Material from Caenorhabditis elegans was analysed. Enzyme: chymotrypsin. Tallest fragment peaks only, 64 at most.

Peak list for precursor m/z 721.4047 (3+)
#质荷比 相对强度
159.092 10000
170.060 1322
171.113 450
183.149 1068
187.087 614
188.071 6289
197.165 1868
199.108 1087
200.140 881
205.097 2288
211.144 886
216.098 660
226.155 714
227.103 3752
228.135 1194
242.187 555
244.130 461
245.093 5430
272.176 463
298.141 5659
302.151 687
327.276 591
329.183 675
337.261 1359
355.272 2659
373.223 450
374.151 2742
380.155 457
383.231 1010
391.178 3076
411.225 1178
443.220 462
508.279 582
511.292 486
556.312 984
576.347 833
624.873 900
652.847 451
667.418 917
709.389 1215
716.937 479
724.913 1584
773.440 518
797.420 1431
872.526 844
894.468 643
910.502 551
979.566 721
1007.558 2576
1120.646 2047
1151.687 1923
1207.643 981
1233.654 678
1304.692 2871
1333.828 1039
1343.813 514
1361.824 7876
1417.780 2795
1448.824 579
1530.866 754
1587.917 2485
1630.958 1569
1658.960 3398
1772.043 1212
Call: KLLPKAKGGEEPLPEAIWW
Est. probability: 99%
Monoisotopic mass: 2161.1936 Da
Bond coverage: 9 of 18
Protein match: Probable citrate synthase, mitochondrial (cts-1, P34575)
Protein positions: 105-123
Precursor neutral mass: 2161.192 Da
Specificity: one end was not made by the enzyme
Assignments:
159.092 imm(W)
187.087 y1-H2O
205.097 y1
242.187 b2
298.141 PEA internal
327.276 a3
337.261 b3-H2O
355.272 b3
391.178 y2
411.225 LPEA internal
508.279 PLPEA internal
576.347 b11 2+
624.873 b12 2+
979.566 b18 2+
1151.687 b11
1333.828 a13
1343.813 b13-H2O
1361.824 b13
1587.917 b15
1630.958 a16
1658.960 b16
1772.043 b17